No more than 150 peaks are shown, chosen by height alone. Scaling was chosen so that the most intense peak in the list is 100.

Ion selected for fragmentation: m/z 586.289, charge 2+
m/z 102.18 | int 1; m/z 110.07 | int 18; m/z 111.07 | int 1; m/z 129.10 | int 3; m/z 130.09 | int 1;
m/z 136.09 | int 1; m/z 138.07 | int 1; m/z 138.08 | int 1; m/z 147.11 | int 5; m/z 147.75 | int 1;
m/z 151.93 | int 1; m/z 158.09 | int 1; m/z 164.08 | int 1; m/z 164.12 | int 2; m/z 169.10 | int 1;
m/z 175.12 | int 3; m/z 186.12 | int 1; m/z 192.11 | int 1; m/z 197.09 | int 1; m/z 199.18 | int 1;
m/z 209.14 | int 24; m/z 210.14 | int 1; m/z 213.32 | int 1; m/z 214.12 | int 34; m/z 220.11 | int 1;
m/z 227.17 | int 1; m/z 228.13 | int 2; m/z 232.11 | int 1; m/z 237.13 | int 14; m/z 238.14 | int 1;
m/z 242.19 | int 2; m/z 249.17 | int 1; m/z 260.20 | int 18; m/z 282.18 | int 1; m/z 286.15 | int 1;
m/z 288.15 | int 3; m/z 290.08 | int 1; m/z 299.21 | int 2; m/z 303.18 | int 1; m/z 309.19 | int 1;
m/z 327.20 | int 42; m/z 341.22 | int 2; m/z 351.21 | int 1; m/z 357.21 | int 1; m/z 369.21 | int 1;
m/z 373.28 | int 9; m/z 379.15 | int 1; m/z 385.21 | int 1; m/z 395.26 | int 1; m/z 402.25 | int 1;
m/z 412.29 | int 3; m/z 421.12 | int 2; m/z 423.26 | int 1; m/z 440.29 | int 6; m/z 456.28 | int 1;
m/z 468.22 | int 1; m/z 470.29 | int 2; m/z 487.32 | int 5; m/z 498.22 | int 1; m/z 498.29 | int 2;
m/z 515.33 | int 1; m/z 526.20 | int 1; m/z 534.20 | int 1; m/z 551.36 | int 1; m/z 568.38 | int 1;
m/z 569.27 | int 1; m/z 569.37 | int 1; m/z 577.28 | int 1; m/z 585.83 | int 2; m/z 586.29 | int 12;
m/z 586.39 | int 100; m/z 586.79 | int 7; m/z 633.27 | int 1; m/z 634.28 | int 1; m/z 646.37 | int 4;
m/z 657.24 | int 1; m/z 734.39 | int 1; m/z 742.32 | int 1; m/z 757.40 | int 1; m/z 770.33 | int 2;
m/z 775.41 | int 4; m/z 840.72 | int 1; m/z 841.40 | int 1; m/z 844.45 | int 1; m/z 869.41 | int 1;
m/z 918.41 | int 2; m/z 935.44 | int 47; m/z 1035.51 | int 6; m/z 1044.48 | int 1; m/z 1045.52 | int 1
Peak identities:
  110.07 immonium H
  111.07 immonium H M+1
  158.09 y1-NH3+
  175.12 y1+
  209.14 a2+
  210.14 a2+ M+1
  228.13 VQ internal
  237.13 b2+
  238.14 b2+ M+1
  286.15 y2-NH3+
  290.08 C[+57.0215]E internal
  303.18 y2+
  341.22 LVQ internal
  379.15 b3-H2O+
  402.25 y3+
  421.12 C[+57.0215]EM internal
  468.22 y7++
  515.33 y4+
  526.20 b4+
  534.20 C[+57.0215]EML internal
  577.28 prec-H2O++
  586.29 prec++
  646.37 y5+
  657.24 b5+
  757.40 y6-H2O+
  770.33 b6+
  775.41 y6+
  841.40 a7+
  869.41 b7+
  918.41 y7-NH3+
  935.44 y7+
Peptide candidates:
#1 HVC[+57.0215]EMLVQR | 0.99
PTMs: carbamidomethylation on C3
Molecular formula: C48H82N16O14S2
Calculated mass: 1170.5638 Da
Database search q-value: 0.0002

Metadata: Cell lysates digested, peptides fractionated into many fractions (possibly stable isotope labelled), analysed by LC-MS/MS on an Orbitrap Fusion Lumos; reanalysed with MaxQuant. Sample details: material: cells. The proteins underwent trypsin digestion. Acquisition instrument: Orbitrap Fusion Lumos.